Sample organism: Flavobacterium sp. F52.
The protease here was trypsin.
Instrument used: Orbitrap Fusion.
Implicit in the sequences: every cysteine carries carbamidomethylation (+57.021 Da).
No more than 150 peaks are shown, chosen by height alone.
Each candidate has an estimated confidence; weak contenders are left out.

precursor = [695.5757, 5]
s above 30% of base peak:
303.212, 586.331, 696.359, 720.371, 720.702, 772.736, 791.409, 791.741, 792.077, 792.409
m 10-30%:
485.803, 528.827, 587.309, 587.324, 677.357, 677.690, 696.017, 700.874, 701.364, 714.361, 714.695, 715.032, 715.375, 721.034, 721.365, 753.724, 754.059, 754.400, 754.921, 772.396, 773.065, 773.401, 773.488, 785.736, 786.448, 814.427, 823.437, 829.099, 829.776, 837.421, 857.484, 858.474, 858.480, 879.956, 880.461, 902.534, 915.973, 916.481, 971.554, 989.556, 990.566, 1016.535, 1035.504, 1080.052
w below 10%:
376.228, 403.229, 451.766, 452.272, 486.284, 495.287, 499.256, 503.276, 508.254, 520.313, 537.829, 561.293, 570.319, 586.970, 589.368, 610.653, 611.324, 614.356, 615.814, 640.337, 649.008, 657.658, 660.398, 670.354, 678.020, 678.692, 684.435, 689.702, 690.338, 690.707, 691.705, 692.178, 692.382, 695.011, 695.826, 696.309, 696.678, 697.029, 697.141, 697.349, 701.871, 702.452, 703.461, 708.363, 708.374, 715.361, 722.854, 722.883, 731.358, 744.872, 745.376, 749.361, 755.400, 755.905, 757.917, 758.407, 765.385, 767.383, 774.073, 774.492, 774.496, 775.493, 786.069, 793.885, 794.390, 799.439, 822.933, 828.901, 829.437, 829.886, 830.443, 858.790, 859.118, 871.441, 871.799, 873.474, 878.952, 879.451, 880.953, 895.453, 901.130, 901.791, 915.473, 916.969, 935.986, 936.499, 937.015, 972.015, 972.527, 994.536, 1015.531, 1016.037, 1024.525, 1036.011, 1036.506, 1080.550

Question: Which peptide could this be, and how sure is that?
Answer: LKVFTLAESLGGVESLANHPALMTHASIPADKR [very strong, 99%]

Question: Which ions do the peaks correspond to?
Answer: 303.212: y2, 586.331: y5, 786.448: y7, 857.484: y8, 994.536: y9, 670.354: y12²⁺, 754.400: y14²⁺, 503.276: y14³⁺, 822.933: y15²⁺, 879.956: y16²⁺, 586.970: y16³⁺, 915.473: y17²⁺, 610.653: y17³⁺, 972.015: y18²⁺, 1015.531: y19²⁺, 677.357: y19³⁺, 1080.052: y20²⁺, 720.371: y20³⁺, 772.396: y22³⁺, 791.409: y23³⁺, 829.099: y24³⁺, 901.130: y26³⁺, 589.368: b5, 702.452: b6, 773.488: b7, 902.534: b8, 451.766: b8²⁺, 989.556: b9, 495.287: b9²⁺, 858.480: b17²⁺, 814.427: y15-NH3²⁺, 871.441: y16-NH3²⁺, 684.435: b6-H2O, 971.554: b9-H2O, 486.284: b9-H2O²⁺, 757.917: b15-NH3²⁺, 692.178: prec-NH3⁵⁺, 452.272: b8²⁺+i, 587.309: y16³⁺+i, 677.690: y19³⁺+i, 678.020: y19³⁺+2i, 692.382: prec-NH3⁵⁺+i, 703.461: b6+i, 720.702: y20³⁺+i, 721.034: y20³⁺+2i, 721.365: y20³⁺+3i, 774.492: b7+i, 774.496: b7+i, 775.493: b7+2i, 791.741: y23³⁺+i, 792.077: y23³⁺+2i, 792.409: y23³⁺+3i, 823.437: y15²⁺+i, 829.437: y24³⁺+i, 829.776: y24³⁺+2i, 880.461: y16²⁺+i, 990.566: b9+i, 1016.037: y19²⁺+i, 1016.535: y19²⁺+2i, 1080.550: y20²⁺+i

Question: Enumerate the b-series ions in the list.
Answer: b5, b6, b7, b8, b9 and b17.